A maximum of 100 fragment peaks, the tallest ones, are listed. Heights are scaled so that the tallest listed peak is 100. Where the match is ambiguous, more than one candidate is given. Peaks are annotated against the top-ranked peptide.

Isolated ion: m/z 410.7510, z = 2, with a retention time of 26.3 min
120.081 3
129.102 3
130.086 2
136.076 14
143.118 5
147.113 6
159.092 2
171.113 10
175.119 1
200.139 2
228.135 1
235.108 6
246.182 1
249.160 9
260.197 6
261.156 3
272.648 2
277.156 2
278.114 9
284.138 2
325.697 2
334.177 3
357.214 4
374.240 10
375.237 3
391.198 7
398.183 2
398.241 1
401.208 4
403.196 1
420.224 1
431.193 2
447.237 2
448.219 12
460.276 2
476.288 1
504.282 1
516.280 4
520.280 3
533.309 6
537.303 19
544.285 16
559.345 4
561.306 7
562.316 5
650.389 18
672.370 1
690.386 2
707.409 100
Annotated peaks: 147.113 is y1 +K; 260.197 is y2 +I; 374.240 is y3 +N; 537.303 is y4 +Y; 650.389 is y5 +L; 325.697 is y5^2; 707.409 is y6 +G; 171.113 is b2 +IG; 561.306 is b5 +LYN; 129.102 is y1-H2O; 130.086 is y1-NH3; 357.214 is y3-NH3; 520.280 is y4-NH3; 690.386 is y6-NH3; 143.118 is a2; 533.309 is a5; 200.139 is int NI-CO; 228.135 is int NI; 249.160 is int LY-CO; 277.156 is int LY; 278.114 is int YN; 334.177 is int GLY; 391.198 is int LYN; 448.219 is int GLYN; 504.282 is int LYNI; 136.076 is Imm-Y
ID: IGLYNIK (firm, 99%)
Monoisotopic mass: 819.4854 Da; Mass error: +2.4 ppm; Bond coverage: 6 of 6; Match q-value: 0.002; Residues the ladder does not order: none

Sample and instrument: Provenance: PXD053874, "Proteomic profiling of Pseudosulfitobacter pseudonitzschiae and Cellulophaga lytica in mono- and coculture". Species in the dataset: Cellulophaga lytica and Pseudosulfitobacter pseudonitzschiae. Sample details: material: cells from agar colonies; medium: RMAR agar (1.2% agar). Proteins were subjected to digestion with trypsin. Instrument: Orbitrap Exploris 480, HCD.